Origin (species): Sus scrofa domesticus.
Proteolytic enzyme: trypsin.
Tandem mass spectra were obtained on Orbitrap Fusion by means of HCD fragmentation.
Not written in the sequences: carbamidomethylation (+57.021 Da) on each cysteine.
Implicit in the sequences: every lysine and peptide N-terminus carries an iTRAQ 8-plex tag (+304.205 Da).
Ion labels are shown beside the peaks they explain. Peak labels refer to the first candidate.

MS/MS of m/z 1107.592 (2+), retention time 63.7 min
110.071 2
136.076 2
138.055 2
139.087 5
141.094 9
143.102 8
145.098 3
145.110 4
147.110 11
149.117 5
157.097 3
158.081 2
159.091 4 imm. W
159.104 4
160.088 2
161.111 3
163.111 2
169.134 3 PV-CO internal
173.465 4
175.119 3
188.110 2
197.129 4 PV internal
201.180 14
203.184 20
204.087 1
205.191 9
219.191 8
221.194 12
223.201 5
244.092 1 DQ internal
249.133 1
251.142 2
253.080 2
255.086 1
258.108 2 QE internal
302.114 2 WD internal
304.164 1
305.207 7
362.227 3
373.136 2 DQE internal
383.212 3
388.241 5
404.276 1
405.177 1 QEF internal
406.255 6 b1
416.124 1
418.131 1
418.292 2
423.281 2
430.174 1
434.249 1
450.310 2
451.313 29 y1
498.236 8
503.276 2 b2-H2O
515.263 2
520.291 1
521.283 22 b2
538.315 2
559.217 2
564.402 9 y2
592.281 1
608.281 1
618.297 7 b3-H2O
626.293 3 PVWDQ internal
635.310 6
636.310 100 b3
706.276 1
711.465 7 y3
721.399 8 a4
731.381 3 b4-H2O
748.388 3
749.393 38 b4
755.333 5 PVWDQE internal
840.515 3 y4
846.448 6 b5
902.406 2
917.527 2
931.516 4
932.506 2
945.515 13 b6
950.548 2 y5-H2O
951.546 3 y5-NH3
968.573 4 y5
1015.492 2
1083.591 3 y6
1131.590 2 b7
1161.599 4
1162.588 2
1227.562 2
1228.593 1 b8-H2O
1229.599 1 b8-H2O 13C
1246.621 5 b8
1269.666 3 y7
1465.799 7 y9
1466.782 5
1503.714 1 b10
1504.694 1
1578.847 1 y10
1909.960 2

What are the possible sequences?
{"TDDIPVWDQEFLK": "99%"}

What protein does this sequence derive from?
S-phase kinase-associated protein 1 (SKP1, A0A8D1KG90), residues 82 to 94.